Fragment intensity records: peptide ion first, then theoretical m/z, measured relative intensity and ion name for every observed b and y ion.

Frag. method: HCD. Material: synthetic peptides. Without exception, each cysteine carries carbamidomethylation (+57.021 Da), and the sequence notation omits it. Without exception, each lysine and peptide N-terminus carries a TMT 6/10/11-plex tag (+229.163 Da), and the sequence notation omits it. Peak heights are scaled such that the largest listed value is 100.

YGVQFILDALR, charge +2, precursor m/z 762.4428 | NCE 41
m/z=175.119, height=65, ion=y1; m/z=288.203, height=6, ion=y2; m/z=359.240, height=100, ion=y3; m/z=393.234, height=19, ion=b1; m/z=450.255, height=31, ion=b2; m/z=474.267, height=7, ion=y4; m/z=549.323, height=30, ion=b3; m/z=587.351, height=6, ion=y5; m/z=677.382, height=58, ion=b4; m/z=700.435, height=6, ion=y6
m/z=824.450, height=49, ion=b5; m/z=847.504, height=8, ion=y7; m/z=937.534, height=17, ion=b6; m/z=975.562, height=8, ion=y8; m/z=1050.619, height=3, ion=b7; m/z=1074.631, height=3, ion=y9; m/z=1131.652, height=18, ion=y10; m/z=1165.646, height=18, ion=b8; m/z=1236.683, height=3, ion=b9

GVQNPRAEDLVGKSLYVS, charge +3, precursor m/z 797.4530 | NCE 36
m/z=205.118, height=4, ion=y2; m/z=287.192, height=9, ion=b1; m/z=368.182, height=1, ion=y3; m/z=386.260, height=11, ion=b2; m/z=441.261, height=14, ion=b6++; m/z=463.281, height=1, ion=y6++; m/z=476.780, height=1, ion=b7++; m/z=514.319, height=14, ion=b3; m/z=541.301, height=12, ion=b8++; m/z=598.815, height=100, ion=b9++
m/z=628.362, height=39, ion=b4; m/z=655.357, height=6, ion=b10++; m/z=704.891, height=5, ion=b11++; m/z=725.414, height=2, ion=b5; m/z=733.402, height=3, ion=b12++; m/z=833.472, height=3, ion=y13++; m/z=881.999, height=2, ion=y14++; m/z=912.031, height=2, ion=b13++; m/z=925.556, height=3, ion=y6; m/z=939.020, height=1, ion=y15++
m/z=982.577, height=7, ion=y7; m/z=1003.049, height=4, ion=y16++; m/z=1081.595, height=7, ion=b8; m/z=1194.729, height=9, ion=y9; m/z=1309.756, height=2, ion=y10; m/z=1408.775, height=1, ion=b11

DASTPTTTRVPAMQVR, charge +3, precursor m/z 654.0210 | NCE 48
m/z=175.119, height=100, ion=y1; m/z=274.187, height=10, ion=y2; m/z=345.197, height=61, ion=b1; m/z=351.192, height=2, ion=y6++; m/z=402.246, height=7, ion=y3; m/z=416.234, height=39, ion=b2; m/z=503.266, height=61, ion=b3; m/z=529.300, height=3, ion=y9++; m/z=533.286, height=9, ion=y4; m/z=580.809, height=9, ion=b9++
m/z=604.314, height=69, ion=b4; m/z=630.343, height=2, ion=b10++; m/z=678.870, height=8, ion=b11++; m/z=701.376, height=48, ion=y6; m/z=714.388, height=5, ion=b12++; m/z=729.398, height=2, ion=y13++; m/z=800.445, height=11, ion=y7; m/z=802.414, height=7, ion=b6; m/z=808.433, height=2, ion=y15++; m/z=903.462, height=3, ion=b7

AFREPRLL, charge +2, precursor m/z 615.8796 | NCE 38
m/z=132.102, height=1, ion=y1; m/z=245.186, height=4, ion=y2; m/z=301.207, height=8, ion=b1; m/z=367.213, height=2, ion=b4++; m/z=401.287, height=2, ion=y3; m/z=448.276, height=5, ion=b2; m/z=465.780, height=2, ion=y7++; m/z=493.790, height=35, ion=b6++; m/z=498.340, height=100, ion=y4; m/z=550.332, height=9, ion=b7++
m/z=604.377, height=18, ion=b3; m/z=627.382, height=5, ion=y5; m/z=733.419, height=41, ion=b4; m/z=783.484, height=2, ion=y6; m/z=830.472, height=2, ion=b5; m/z=930.552, height=2, ion=y7

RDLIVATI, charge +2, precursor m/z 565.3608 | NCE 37
m/z=132.102, height=21, ion=y1; m/z=233.150, height=54, ion=y2; m/z=304.187, height=3, ion=y3; m/z=364.237, height=49, ion=b4++; m/z=386.271, height=5, ion=b1; m/z=413.771, height=90, ion=b5++; m/z=449.290, height=100, ion=b6++; m/z=499.813, height=37, ion=b7++; m/z=501.298, height=13, ion=b2; m/z=614.382, height=9, ion=b3
m/z=727.466, height=30, ion=b4; m/z=826.535, height=28, ion=b5; m/z=897.572, height=26, ion=b6; m/z=998.620, height=5, ion=b7

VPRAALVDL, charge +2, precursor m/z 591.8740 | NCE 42
m/z=132.102, height=19, ion=y1; m/z=247.129, height=34, ion=y2; m/z=327.218, height=10, ion=b4++; m/z=329.239, height=98, ion=b1; m/z=346.197, height=2, ion=y3; m/z=362.737, height=31, ion=b5++; m/z=419.279, height=48, ion=b6++; m/z=468.813, height=35, ion=b7++; m/z=526.327, height=100, ion=b8++; m/z=582.393, height=2, ion=b3
m/z=653.430, height=2, ion=b4; m/z=837.551, height=18, ion=b6; m/z=854.509, height=43, ion=y8; m/z=936.619, height=4, ion=b7; m/z=1051.646, height=4, ion=b8

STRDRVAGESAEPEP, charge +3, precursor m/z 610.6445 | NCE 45
m/z=116.071, height=100, ion=y1; m/z=245.113, height=3, ion=y2; m/z=317.202, height=3, ion=b1; m/z=342.166, height=4, ion=y3; m/z=345.193, height=9, ion=b4++; m/z=418.250, height=2, ion=b2; m/z=423.243, height=8, ion=b5++; m/z=536.807, height=4, ion=b8++; m/z=574.351, height=4, ion=b3; m/z=644.844, height=20, ion=b10++
m/z=680.363, height=13, ion=b11++; m/z=689.378, height=13, ion=b4; m/z=744.884, height=20, ion=b12++; m/z=793.410, height=3, ion=b13++

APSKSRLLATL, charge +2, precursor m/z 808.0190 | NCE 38
m/z=233.150, height=5, ion=y2; m/z=301.207, height=100, ion=b1; m/z=398.260, height=2, ion=b2; m/z=465.295, height=2, ion=b5++; m/z=485.292, height=1, ion=b3; m/z=543.345, height=20, ion=b6++; m/z=599.887, height=6, ion=b7++; m/z=656.429, height=14, ion=b8++; m/z=657.919, height=47, ion=y10++; m/z=686.456, height=4, ion=y6
m/z=691.948, height=14, ion=b9++; m/z=742.472, height=13, ion=b10++; m/z=773.488, height=5, ion=y7; m/z=842.550, height=2, ion=b4; m/z=929.582, height=2, ion=b5; m/z=1130.746, height=1, ion=y8; m/z=1217.778, height=2, ion=y9; m/z=1314.831, height=51, ion=y10

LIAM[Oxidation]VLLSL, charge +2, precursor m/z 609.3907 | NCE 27
m/z=132.102, height=6, ion=y1; m/z=219.134, height=39, ion=y2; m/z=332.218, height=9, ion=y3; m/z=445.302, height=2, ion=y4; m/z=527.375, height=4, ion=b3; m/z=674.411, height=40, ion=b4; m/z=773.479, height=100, ion=b5; m/z=886.563, height=69, ion=b6; m/z=999.647, height=25, ion=b7

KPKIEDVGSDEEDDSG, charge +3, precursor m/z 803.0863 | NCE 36
m/z=163.071, height=29, ion=y2; m/z=294.218, height=18, ion=b1++; m/z=521.373, height=12, ion=b3++; m/z=577.915, height=5, ion=b4++; m/z=587.428, height=26, ion=b1; m/z=642.436, height=17, ion=b5++; m/z=699.950, height=100, ion=b6++; m/z=777.995, height=22, ion=b8++; m/z=821.511, height=11, ion=b9++; m/z=879.024, height=66, ion=b10++
m/z=943.546, height=34, ion=b11++; m/z=1008.067, height=11, ion=b12++; m/z=1065.580, height=16, ion=b13++; m/z=1123.094, height=11, ion=b14++

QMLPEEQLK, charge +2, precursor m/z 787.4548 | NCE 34
m/z=358.229, height=70, ion=b1; m/z=376.276, height=46, ion=y1; m/z=486.782, height=5, ion=y6++; m/z=489.269, height=93, ion=b2; m/z=489.360, height=19, ion=y2; m/z=602.353, height=98, ion=b3; m/z=617.418, height=19, ion=y3; m/z=699.406, height=2, ion=b4; m/z=746.461, height=18, ion=y4; m/z=828.449, height=10, ion=b5
m/z=875.504, height=6, ion=y5; m/z=957.491, height=11, ion=b6; m/z=972.556, height=100, ion=y6; m/z=1085.640, height=16, ion=y7; m/z=1198.634, height=5, ion=b8; m/z=1216.681, height=18, ion=y8

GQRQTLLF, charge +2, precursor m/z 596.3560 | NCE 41
m/z=166.086, height=40, ion=y1; m/z=279.170, height=29, ion=y2; m/z=287.192, height=21, ion=b1; m/z=350.209, height=21, ion=b4++; m/z=400.732, height=100, ion=b5++; m/z=415.250, height=53, ion=b2; m/z=457.274, height=78, ion=b6++; m/z=513.817, height=41, ion=b7++; m/z=571.351, height=43, ion=b3; m/z=699.410, height=16, ion=b4
m/z=777.462, height=10, ion=y6; m/z=800.458, height=31, ion=b5; m/z=905.520, height=9, ion=y7; m/z=913.542, height=33, ion=b6

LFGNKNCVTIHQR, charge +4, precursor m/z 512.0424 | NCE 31
m/z=175.119, height=12, ion=y1; m/z=220.622, height=12, ion=y3++; m/z=277.164, height=6, ion=y4++; m/z=303.178, height=12, ion=y2; m/z=327.688, height=9, ion=y5++; m/z=343.254, height=9, ion=b1; m/z=440.236, height=41, ion=y3; m/z=490.323, height=12, ion=b2; m/z=509.826, height=53, ion=b5++; m/z=547.344, height=15, ion=b3
m/z=553.320, height=32, ion=y4; m/z=566.848, height=59, ion=b6++; m/z=624.350, height=3, ion=b12+++; m/z=646.863, height=50, ion=b7++; m/z=654.368, height=100, ion=y5; m/z=661.387, height=6, ion=b4; m/z=696.397, height=15, ion=b8++; m/z=746.921, height=18, ion=b9++; m/z=753.437, height=15, ion=y6; m/z=803.463, height=3, ion=b10++
m/z=913.467, height=6, ion=y7